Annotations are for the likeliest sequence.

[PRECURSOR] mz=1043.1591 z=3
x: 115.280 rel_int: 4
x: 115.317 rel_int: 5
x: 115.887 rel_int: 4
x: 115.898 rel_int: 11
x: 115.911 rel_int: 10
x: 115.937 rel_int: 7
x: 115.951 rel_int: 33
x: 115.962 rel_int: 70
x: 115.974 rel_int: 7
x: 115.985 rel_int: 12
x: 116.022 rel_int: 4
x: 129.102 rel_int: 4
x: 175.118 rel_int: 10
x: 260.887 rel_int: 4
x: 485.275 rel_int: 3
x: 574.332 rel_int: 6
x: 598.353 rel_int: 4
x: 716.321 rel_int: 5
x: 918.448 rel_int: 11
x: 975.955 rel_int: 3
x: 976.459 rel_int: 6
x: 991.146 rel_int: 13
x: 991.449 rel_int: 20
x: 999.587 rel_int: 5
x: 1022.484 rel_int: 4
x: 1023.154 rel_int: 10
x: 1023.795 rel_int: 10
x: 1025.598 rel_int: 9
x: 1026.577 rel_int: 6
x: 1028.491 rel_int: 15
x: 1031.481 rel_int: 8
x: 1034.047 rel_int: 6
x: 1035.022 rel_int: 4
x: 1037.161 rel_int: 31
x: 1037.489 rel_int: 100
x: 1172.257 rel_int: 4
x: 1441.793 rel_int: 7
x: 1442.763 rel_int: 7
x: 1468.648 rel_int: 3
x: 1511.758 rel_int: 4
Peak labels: y1 +R 175.118, y5 485.275, y16++ 918.448, y17++ +D 975.955, b25-NH3++ 1468.648, parent-H2O+++ 1037.161, parent-NH3+++ 1037.489, y17++ M+1 976.459
Candidate: GYRYYGFNRDAETGAWTYREWAPAAR
Probability: 60%
Competing matches: n/a
Precursor neutral mass: 3126.455 Da

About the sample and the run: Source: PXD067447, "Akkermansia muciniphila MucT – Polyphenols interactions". Origin (species): Akkermansia muciniphila ATCC BAA-835. Experimental condition: strain: MucT (ATCC BAA-835); material: cells; medium: basal medium; treatment: vehicle control; time: 21 h. Digestion of the proteins employed trypsin. Acquired on Orbitrap Exploris 480 with HCD.